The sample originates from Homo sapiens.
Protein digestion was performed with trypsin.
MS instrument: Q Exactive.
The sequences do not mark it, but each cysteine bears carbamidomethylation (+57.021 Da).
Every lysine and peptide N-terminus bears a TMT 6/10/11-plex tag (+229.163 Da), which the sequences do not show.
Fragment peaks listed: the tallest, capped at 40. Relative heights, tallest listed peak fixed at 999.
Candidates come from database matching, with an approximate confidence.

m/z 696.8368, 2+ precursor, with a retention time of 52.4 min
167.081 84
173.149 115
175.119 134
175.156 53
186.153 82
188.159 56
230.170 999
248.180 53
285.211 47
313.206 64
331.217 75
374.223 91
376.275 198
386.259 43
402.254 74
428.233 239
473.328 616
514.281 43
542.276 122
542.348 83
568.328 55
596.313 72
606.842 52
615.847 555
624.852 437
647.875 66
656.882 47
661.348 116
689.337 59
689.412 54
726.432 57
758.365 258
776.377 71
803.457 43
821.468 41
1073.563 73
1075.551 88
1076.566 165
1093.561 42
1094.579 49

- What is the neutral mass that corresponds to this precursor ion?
  M = (m/z − 1.00728) × 2 = 1391.659 Da.

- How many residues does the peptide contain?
  7 residues.

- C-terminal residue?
  That is lysine (K).

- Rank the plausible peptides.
  M(ox)DNFS(ph)PK
Match confidence: 99%

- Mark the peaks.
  {"whole tag": 230.170, "y2": 473.328, "b2-CH4SO": 428.233, "y1": 376.275, "b3-CH4SO": 542.276, "y3-H3PO4": 542.348, "y4-H3PO4": 689.412, "y5-H3PO4": 803.457}